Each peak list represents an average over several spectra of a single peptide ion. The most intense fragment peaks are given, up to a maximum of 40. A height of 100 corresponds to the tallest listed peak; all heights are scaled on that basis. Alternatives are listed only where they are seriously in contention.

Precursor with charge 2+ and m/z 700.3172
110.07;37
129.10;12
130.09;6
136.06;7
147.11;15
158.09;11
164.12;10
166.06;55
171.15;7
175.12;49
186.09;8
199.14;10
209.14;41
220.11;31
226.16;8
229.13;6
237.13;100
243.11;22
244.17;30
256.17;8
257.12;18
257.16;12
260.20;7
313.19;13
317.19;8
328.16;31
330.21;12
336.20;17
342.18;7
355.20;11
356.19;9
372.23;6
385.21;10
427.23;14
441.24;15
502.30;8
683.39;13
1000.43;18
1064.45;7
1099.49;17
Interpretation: VHVGGDNM(+15.99)SDQPK
Match probability: 90%
Mods: oxidation on M8
Formula: C56H90N18O22S
Calculated mass: 1398.6198 Da
Explained intensity: 44%
Backbone bonds with an ion: 5 of 12
Organism: Escherichia coli
Order not fixed by the main ion series: V1-H2, G4-D10
Peak annotations: y1 147.11, y2 244.17, y3 372.23, b2 237.13, b3 336.20, y1-H2O 129.10, y1-NH3 130.09, y2-H2O 226.16, y3-NH3 355.20, y10-CH4SO 1000.43, y11-CH4SO 1099.49, a2 209.14, imm(H) 110.07

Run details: Biological source: Escherichia coli. Peptide fragmentation: HCD.